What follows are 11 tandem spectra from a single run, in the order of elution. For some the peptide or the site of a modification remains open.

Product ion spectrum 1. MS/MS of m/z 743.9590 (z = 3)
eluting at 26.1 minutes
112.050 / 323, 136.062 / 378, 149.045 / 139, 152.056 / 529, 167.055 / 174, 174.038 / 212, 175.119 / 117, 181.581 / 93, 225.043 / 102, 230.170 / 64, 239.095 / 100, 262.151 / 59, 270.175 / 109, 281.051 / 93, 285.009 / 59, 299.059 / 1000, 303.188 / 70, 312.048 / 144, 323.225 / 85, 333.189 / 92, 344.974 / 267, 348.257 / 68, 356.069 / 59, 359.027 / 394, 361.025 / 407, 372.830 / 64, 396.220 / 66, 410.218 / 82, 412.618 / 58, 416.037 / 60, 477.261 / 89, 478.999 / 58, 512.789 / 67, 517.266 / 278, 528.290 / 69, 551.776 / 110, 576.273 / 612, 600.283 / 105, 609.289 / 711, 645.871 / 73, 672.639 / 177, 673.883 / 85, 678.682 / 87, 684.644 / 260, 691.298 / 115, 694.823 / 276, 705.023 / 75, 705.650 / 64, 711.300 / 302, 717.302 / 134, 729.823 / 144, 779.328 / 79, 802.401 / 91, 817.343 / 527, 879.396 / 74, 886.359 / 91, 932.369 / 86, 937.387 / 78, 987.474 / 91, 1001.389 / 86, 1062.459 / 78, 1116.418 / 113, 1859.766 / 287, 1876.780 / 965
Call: [TMTpro]-GDRGEVDS[Phospho]N[Deamidated]GS[Phospho]DGGEASR
Assignment confidence: 0.90
Lower-ranked matches: n/a
Annotated peaks: 609.289 is b9-H3PO4^2; 576.273 is y6; 817.343 is y9-H3PO4; 711.300 is precursor-H3PO4^3; 517.266 is b7^2; 175.119 is y1; 691.298 is y7; 551.776 is b8-H3PO4^2; 333.189 is y3; 802.401 is b5-NH3; 477.261 is b2; 932.369 is y10-H3PO4; 410.218 is b5^2; 262.151 is y2

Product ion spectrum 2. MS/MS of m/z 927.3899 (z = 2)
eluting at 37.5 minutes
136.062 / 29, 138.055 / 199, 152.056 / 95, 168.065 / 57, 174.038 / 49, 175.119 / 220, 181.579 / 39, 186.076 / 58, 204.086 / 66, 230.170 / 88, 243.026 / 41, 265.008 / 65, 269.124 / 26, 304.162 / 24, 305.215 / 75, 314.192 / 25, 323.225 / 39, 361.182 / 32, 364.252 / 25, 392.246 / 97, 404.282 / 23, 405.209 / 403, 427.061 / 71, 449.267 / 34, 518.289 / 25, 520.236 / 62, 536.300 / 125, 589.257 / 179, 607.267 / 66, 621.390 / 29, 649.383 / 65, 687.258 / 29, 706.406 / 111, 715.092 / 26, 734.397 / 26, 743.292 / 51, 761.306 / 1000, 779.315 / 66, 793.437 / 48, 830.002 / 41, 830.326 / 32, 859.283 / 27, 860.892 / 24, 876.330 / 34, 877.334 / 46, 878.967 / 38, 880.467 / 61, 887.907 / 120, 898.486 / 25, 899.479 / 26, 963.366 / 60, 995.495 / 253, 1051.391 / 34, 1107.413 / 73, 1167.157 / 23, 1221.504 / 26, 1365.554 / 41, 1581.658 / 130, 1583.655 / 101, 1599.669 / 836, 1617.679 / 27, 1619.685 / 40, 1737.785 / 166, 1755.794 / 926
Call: [TMTpro]-SGSLGSSN[Deamidated]GDS[Phospho]DTER
Assignment confidence: 0.90
Lower-ranked matches: n/a
Annotated peaks: 761.306 is y7-H3PO4; 405.209 is y3; 995.495 is b8; 175.119 is y1; 589.257 is y5-H3PO4; 536.300 is b3; 706.406 is b5; 392.246 is b1; 305.215 is cleaved tag; 1107.413 is y11-H3PO4; 649.383 is b4; 520.236 is y4; 880.467 is b7; 963.366 is y9-H3PO4; 793.437 is b6; 449.267 is b2; 876.330 is y8-H3PO4; 621.390 is a4; 859.283 is y7; 518.289 is b3-H2O; 364.252 is a1; 304.162 is y2

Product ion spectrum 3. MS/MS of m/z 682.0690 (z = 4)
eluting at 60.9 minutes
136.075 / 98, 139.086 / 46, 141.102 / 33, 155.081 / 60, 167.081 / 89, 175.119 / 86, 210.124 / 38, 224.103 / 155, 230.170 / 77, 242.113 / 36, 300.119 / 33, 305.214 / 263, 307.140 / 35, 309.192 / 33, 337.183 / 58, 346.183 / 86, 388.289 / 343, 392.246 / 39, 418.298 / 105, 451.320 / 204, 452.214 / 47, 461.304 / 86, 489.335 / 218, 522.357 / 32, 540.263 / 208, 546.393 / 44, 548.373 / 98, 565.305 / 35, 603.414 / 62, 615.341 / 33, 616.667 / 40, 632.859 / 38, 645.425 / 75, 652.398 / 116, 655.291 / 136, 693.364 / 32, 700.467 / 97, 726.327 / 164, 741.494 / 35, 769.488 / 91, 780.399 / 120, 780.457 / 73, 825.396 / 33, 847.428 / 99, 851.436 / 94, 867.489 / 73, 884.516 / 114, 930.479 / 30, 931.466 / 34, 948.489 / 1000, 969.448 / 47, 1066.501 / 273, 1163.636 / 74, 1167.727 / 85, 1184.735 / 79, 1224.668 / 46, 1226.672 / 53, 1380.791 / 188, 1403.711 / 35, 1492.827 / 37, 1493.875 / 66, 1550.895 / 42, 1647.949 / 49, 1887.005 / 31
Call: [TMTpro]-IAYQSSAS[Phospho]PPDSAPGSVAN[Deamidated]GHGGGR
Assignment confidence: 0.80
Lower-ranked matches: n/a
Annotated peaks: 1066.501 is y12; 305.214 is cleaved tag; 489.335 is b2; 540.263 is y6; 726.327 is y8; 224.103 is internal PGS-H2O; 655.291 is y7; 652.398 is b3; 418.298 is b1; 136.075 is immonium Y; 175.119 is y1; 346.183 is y4; 780.457 is b4; 867.489 is b5; 969.448 is y11; 242.113 is internal PGS; 1403.711 is b11-H3PO4; 300.119 is internal PDS; 825.396 is y9

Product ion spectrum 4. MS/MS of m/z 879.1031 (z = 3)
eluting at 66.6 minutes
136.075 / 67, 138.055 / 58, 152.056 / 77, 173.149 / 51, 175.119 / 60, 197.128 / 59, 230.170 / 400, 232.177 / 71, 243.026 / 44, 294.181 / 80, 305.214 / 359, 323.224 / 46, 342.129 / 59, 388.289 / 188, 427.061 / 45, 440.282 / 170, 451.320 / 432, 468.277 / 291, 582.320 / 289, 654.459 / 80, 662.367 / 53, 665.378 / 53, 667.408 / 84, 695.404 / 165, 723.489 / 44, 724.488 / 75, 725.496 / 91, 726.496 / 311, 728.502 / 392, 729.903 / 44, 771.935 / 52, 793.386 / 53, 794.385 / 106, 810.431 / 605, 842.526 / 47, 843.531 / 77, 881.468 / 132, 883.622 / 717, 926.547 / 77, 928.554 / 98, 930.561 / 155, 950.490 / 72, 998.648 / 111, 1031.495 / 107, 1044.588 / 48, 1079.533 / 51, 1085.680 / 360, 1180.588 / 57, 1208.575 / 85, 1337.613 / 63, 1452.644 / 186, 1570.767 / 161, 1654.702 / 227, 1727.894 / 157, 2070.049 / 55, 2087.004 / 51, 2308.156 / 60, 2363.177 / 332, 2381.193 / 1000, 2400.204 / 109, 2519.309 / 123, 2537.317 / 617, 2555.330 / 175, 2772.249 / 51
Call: [TMTpro]-YNLDASEEEDS[Phospho]N[Deamidated]K[TMTpro]K[TMTpro]
Assignment confidence: 0.75
Lower-ranked matches: n/a
Annotated peaks: 883.622 is y2; 810.431 is b4; 451.320 is y1; 305.214 is cleaved tag; 468.277 is b1; 582.320 is b2; 1654.702 is b12-H3PO4; 1452.644 is b10-H2O; 440.282 is a1; 695.404 is b3; 1727.894 is y10-H3PO4; 881.468 is b5; 998.648 is y3; 1208.575 is b8-H2O; 667.408 is a3; 950.490 is b6-H2O; 136.075 is immonium Y; 1337.613 is b9-H2O; 2070.049 is y13-H3PO4; 2087.004 is b13-H3PO4; 1079.533 is b7-H2O

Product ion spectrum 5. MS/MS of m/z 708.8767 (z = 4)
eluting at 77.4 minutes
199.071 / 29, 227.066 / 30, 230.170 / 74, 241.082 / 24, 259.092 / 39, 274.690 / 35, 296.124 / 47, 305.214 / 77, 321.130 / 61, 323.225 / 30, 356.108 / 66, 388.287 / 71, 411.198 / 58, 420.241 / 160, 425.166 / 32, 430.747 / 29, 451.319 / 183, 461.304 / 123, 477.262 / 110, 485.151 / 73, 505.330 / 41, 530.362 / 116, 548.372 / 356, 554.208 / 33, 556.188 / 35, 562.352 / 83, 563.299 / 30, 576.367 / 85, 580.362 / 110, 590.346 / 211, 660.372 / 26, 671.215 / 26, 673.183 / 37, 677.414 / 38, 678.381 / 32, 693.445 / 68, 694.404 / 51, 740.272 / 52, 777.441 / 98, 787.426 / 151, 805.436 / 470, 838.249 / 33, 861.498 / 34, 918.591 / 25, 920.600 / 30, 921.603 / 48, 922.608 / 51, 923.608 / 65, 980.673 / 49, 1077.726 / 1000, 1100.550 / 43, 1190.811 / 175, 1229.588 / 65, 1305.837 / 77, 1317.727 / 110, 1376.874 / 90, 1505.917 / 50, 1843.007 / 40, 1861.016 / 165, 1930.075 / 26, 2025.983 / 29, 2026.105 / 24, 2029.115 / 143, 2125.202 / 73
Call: [TMTpro]-N[Deamidated]GLS[Phospho]QPSEEEADIPK[TMTpro]PK[TMTpro]
Assignment confidence: 0.90
Lower-ranked matches: n/a
Annotated peaks: 1077.726 is y4; 548.372 is y2; 590.346 is b3; 451.319 is y1; 1190.811 is y5; 420.241 is b1; 787.426 is b5-H3PO4; 530.362 is y2-H2O; 477.262 is b2; 1376.874 is y7; 562.352 is a3; 305.214 is cleaved tag; 1305.837 is y6; 1229.588 is b9-H3PO4; 1505.917 is y8; 980.673 is y3; 1100.550 is b8-H3PO4; 259.092 is internal EE; 274.690 is y2^2; 1930.075 is y12-H2O; 241.082 is internal EE-H2O

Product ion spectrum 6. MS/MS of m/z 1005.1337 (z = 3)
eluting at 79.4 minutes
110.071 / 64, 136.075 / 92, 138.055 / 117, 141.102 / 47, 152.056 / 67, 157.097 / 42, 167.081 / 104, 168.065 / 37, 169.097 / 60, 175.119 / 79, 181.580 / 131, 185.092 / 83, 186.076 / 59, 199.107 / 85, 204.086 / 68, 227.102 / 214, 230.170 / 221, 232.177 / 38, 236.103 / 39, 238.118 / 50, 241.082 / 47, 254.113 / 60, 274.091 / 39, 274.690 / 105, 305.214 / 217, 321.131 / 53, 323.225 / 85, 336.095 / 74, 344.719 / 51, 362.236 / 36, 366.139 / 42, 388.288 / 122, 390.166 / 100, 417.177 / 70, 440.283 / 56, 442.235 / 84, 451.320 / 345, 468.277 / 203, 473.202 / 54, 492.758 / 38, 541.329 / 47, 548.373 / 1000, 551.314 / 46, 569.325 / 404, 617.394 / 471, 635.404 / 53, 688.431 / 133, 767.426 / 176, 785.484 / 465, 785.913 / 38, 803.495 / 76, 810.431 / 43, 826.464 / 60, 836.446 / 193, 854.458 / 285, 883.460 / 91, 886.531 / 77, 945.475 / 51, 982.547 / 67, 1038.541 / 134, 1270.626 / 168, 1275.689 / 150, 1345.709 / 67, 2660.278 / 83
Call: [TMTpro]-YTPTSPSYS[Phospho]PSSPEYTPAS[Phospho]PK[TMTpro] via the M+1 peak
Assignment confidence: 0.70
Lower-ranked matches: [TMTpro]-YTPTSPSYSPSS[Phospho]PEYTPAS[Phospho]PK[TMTpro] via the M+1 peak (confidence 0.25); [TMTpro]-YTPTSPSYSPS[Phospho]SPEYTPAS[Phospho]PK[TMTpro] via the M+1 peak (confidence 0.05)
The site of the modification is ambiguous.
Annotated peaks for the leading candidate: 548.373 is y2; 617.394 is y3-H3PO4; 785.484 is y5-H3PO4; 569.325 is b2; 451.320 is y1; 854.458 is b5; 305.214 is cleaved tag; 227.102 is internal PE; 468.277 is b1; 836.446 is b5-H2O; 767.426 is b4; 1270.626 is b9-H3PO4; 1275.689 is y9-H3PO4; 1038.541 is b7; 688.431 is y4-H3PO4; 274.690 is y2^2; 167.081 is internal SP-H2O; 390.166 is internal PEY; 136.075 is immonium Y; 883.460 is y5; 199.107 is internal TP; 442.235 is y5^2; 185.092 is internal SP; 886.531 is y6-H3PO4; 336.095 is internal PAS[Phospho]; 169.097 is internal PA; 826.464 is a5; 440.283 is a1; 344.719 is y4-H3PO4^2; 541.329 is a2; 141.102 is internal PA-CO; 551.314 is b2-H2O; 157.097 is internal SP-CO; 492.758 is y6^2

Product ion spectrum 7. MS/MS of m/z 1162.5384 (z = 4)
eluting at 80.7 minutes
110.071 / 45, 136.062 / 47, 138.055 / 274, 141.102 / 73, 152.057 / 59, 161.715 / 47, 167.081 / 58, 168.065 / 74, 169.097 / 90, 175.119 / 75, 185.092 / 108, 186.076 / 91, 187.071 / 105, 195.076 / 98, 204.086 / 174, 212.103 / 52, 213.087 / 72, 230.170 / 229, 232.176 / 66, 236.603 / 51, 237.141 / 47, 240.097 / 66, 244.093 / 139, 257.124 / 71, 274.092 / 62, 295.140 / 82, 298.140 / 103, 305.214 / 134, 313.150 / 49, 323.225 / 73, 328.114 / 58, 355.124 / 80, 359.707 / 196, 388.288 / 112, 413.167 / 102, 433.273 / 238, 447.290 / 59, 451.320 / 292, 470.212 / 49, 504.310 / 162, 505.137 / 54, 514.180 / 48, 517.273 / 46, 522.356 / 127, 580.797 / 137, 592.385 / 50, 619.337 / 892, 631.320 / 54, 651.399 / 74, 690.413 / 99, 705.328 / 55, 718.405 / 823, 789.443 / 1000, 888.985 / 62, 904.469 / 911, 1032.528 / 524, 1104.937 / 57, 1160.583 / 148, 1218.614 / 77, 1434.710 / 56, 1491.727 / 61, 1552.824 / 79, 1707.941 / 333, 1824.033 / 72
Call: [TMTpro]-QADVADQQTTELPAEN[Deamidated]GET[Phospho]ENQS[Phospho]PASEEEK[TMTpro]EAK[TMTpro]
Assignment confidence: 0.60
Lower-ranked matches: [TMTpro]-QADVADQQTTELPAENGETENQS[Phospho]PAS[Phospho]EEEK[TMTpro]EAK[TMTpro] via the M+1 peak (confidence 0.15); [TMTpro]-QADVADQQTTELPAENGET[Phospho]EN[Deamidated]QS[Phospho]PASEEEK[TMTpro]EAK[TMTpro] (confidence 0.10)
Annotated peaks for the leading candidate: 789.443 is b5; 904.469 is b6; 619.337 is b3; 718.405 is b4; 1032.528 is b7; 1707.941 is y10-H2O; 451.320 is y1; 433.273 is b1; 504.310 is b2; 1160.583 is b8; 244.093 is internal DQ; 305.214 is cleaved tag; 522.356 is y2; 187.071 is internal AD; 298.140 is internal PAE; 413.167 is internal PAEN[Deamidated]; 690.413 is a4; 169.097 is internal PA; 651.399 is y3; 141.102 is internal PA-CO; 257.124 is internal QQ; 1491.727 is b11

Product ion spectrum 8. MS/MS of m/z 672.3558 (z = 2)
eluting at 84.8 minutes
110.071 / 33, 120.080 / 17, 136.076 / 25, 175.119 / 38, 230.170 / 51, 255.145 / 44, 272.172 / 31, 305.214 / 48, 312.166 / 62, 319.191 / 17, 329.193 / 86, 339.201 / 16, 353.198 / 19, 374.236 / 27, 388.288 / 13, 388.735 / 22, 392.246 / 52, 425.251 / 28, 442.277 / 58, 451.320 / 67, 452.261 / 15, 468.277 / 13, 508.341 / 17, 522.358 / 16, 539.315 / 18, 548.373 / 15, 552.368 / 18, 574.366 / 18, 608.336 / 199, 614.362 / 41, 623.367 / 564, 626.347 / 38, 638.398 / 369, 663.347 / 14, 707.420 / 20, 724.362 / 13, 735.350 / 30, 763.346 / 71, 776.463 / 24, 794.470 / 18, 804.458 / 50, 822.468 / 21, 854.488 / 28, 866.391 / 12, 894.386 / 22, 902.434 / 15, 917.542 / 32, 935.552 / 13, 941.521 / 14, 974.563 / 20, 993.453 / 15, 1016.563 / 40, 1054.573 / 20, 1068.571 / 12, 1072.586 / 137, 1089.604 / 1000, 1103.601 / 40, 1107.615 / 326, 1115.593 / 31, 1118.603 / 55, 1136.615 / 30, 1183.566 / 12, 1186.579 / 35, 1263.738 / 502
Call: [TMTpro]-SFS[Phospho]PVLGPR
Assignment confidence: 0.99
Lower-ranked matches: n/a
Annotated peaks: 623.367 is precursor-H3PO4^2; 638.398 is y6; 608.336 is b3-H3PO4; 329.193 is y3; 312.166 is y3-NH3; 442.277 is y4; 392.246 is b1; 804.458 is b5-H3PO4; 305.214 is cleaved tag; 255.145 is y2-NH3; 175.119 is y1; 917.542 is b6-H3PO4; 272.172 is y2; 854.488 is y8-H3PO4; 425.251 is y4-NH3; 707.420 is y7-H3PO4; 974.563 is b7-H3PO4; 539.315 is b2; 120.080 is immonium F; 902.434 is b5; 663.347 is precursor-H2O^2

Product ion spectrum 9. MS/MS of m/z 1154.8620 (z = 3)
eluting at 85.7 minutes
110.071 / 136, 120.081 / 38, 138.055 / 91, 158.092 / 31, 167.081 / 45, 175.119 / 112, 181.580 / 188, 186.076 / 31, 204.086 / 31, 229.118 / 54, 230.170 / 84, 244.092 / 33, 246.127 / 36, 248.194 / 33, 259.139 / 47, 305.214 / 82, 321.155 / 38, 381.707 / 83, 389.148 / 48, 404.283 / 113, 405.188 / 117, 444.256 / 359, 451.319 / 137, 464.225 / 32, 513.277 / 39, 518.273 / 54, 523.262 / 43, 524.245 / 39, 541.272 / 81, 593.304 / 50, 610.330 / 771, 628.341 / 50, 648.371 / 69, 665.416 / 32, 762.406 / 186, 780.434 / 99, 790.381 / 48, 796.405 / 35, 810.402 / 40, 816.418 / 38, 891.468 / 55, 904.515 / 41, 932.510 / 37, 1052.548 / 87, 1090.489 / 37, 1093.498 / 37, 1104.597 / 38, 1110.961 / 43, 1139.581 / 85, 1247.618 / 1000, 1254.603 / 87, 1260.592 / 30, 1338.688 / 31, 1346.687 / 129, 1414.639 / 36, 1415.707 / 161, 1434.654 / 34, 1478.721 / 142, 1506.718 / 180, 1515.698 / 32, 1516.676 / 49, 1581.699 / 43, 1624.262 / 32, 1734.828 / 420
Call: [TMTpro]-GREDAVAEDVC[Carbamidomethyl]IDLTC[Carbamidomethyl]DSGSQAVPS[Phospho]PATR via the M+2 peak
Assignment confidence: 0.99
Lower-ranked matches: n/a
Annotated peaks: 1247.618 is b9; 610.330 is y6-H3PO4; 1734.828 is b13; 444.256 is y4; 762.406 is b4; 1506.718 is b11; 1478.721 is a11; 1346.687 is b10; 175.119 is y1; 780.434 is y8-H3PO4; 1052.548 is y11-H3PO4; 1254.603 is y13-H3PO4; 1139.581 is y12-H3PO4; 381.707 is b4^2; 305.214 is cleaved tag; 229.118 is internal ID; 389.148 is internal C[Carbamidomethyl]ID; 259.139 is y2-NH3; 904.515 is a6; 810.402 is b12^2; 513.277 is y5-H3PO4; 816.418 is b5-NH3; 932.510 is b6; 1093.498 is y10; 1414.639 is y14-H3PO4; 1515.698 is y15-H3PO4; 158.092 is y1-NH3

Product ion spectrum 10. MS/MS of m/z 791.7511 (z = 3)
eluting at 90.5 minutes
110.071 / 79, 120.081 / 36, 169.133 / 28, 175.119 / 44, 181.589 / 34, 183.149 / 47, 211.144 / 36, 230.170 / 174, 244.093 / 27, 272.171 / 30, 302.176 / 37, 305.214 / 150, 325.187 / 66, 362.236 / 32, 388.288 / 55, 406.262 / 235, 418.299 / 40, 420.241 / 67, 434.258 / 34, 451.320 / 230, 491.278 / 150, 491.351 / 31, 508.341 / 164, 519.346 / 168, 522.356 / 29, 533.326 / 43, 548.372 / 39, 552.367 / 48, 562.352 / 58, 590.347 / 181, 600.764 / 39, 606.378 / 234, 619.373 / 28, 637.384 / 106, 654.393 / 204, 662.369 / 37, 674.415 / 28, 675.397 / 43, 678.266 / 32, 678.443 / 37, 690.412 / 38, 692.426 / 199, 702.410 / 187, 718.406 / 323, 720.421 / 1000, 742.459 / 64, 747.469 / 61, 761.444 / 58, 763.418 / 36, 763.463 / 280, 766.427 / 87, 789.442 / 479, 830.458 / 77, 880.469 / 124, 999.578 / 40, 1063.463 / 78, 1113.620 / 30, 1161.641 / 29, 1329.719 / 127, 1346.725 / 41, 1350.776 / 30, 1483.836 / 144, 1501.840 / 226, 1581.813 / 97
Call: [TMTpro]-DAVQAPLNVS[Phospho]LNEEGK[TMTpro] via the M+1 peak
Assignment confidence: 0.99
Lower-ranked matches: n/a
Annotated peaks: 789.442 is b5; 718.406 is b4; 451.320 is y1; 590.347 is b3; 508.341 is y2; 491.278 is b2; 305.214 is cleaved tag; 880.469 is y5; 637.384 is y3; 766.427 is y4; 420.241 is b1; 325.187 is internal PLN; 562.352 is a3; 761.444 is a5; 999.578 is b7; 690.412 is a4; 1113.620 is b8; 1161.641 is y8-H3PO4; 619.373 is y3-H2O

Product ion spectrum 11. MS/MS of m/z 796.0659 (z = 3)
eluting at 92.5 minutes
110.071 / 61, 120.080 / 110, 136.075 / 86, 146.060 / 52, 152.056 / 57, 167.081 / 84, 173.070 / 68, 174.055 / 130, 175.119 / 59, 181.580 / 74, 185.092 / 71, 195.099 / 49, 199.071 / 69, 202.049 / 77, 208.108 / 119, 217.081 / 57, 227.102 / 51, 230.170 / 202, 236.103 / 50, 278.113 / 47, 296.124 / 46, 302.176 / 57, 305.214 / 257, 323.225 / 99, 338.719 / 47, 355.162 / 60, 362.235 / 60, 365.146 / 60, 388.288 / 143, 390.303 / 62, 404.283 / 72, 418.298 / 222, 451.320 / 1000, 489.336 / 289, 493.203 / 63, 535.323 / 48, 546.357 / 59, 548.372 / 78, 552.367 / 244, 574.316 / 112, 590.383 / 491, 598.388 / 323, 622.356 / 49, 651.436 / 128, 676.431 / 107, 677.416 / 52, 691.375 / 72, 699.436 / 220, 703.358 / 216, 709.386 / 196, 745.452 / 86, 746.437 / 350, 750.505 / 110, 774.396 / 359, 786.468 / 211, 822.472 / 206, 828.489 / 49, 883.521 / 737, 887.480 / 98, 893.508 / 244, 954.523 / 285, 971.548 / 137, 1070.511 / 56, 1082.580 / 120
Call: [TMTpro]-VMSSLAPYN[Deamidated]S[Phospho]STSPQK[TMTpro]
Assignment confidence: 0.55
Lower-ranked matches: n/a
Annotated peaks: 451.320 is y1; 746.437 is y4-NH3; 305.214 is cleaved tag; 893.508 is b6; 822.472 is b5; 709.386 is b4; 676.431 is y3; 745.452 is y4-H2O; 136.075 is immonium Y; 691.375 is b4-H2O; 404.283 is b1; 622.356 is b3; 535.323 is b2; 338.719 is y3^2

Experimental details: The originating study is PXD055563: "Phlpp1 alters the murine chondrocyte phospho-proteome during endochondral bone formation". This one is from Mus musculus. Conditions of this sample: material: chondrocytes; extract: phosphopeptide enriched (Fe-NTA); fraction: 05. Proteins were digested with trypsin. Source instrument: Orbitrap Fusion Lumos.